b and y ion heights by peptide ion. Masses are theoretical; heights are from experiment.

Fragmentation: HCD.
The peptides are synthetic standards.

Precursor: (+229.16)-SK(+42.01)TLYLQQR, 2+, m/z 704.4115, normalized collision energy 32
ion 175.119: 980 y1
ion 303.178: 210 y2
ion 317.202: 300 b1
ion 351.223: 70 b4++
ion 431.236: 150 y3
ion 432.755: 130 b5++
ion 487.308: 330 b2
ion 544.320: 240 y4
ion 588.355: 540 b3
ion 701.440: 1000 b4
ion 707.383: 230 y5
ion 820.468: 190 y6
ion 864.503: 930 b5
ion 921.515: 240 y7
ion 977.587: 480 b6
ion 1091.621: 230 y8
ion 1105.646: 250 b7

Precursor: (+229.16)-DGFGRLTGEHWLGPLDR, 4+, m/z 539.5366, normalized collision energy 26
ion 175.119: 100 y1
ion 250.645: 30 y4++
ion 345.197: 30 b1
ion 381.708: 20 b5++
ion 403.230: 20 y3
ion 428.737: 10 y7++
ion 433.893: 150 b10+++
ion 495.919: 210 b11+++
ion 497.267: 20 y8++
ion 500.283: 120 y4
ion 517.285: 20 b8++
ion 533.614: 80 b12+++
ion 552.621: 60 b13+++
ion 557.304: 580 y5
ion 581.806: 440 b9++
ion 650.336: 1000 b10++
ion 661.009: 20 b16+++
ion 670.388: 380 y6
ion 743.375: 50 b11++
ion 799.917: 10 b12++
ion 828.428: 20 b13++
ion 856.468: 80 y7
ion 1162.605: 20 b9

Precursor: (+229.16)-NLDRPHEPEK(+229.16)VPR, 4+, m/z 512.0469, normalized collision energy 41
ion 175.119: 284 y1
ion 272.172: 189 y2
ion 321.517: 27 b6+++
ion 344.213: 216 b1
ion 364.531: 41 b7+++
ion 364.716: 189 b4++
ion 364.753: 135 y4++
ion 371.240: 54 y3
ion 396.882: 14 b8+++
ion 407.570: 41 y8+++
ion 413.243: 27 b5++
ion 439.921: 68 y9+++
ion 457.297: 162 b2
ion 477.800: 1000 y6++
ion 481.772: 162 b6++
ion 491.954: 176 y10+++
ion 530.297: 27 y11+++
ion 542.322: 216 y7++
ion 546.293: 257 b7++
ion 558.982: 203 b10+++
ion 572.324: 487 b3
ion 592.005: 81 b11+++
ion 610.851: 203 y8++
ion 624.356: 176 b12+++
ion 659.377: 365 y9++
ion 794.941: 68 y11++
ion 954.593: 149 y6
ion 1083.636: 54 y7

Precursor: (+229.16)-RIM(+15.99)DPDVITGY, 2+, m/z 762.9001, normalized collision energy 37
ion 182.081: 220 y1
ion 239.103: 170 y2
ion 340.150: 80 y3
ion 386.271: 40 b1
ion 453.234: 10 y4
ion 487.252: 1000 b6++
ion 499.355: 10 b2
ion 536.787: 250 b7++
ion 593.329: 90 b8++
ion 643.852: 20 b9++
ion 646.391: 10 b3
ion 672.363: 20 b10++
ion 761.418: 200 b4
ion 764.383: 20 y7
ion 973.497: 290 b6
ion 1072.566: 150 b7
ion 1185.650: 40 b8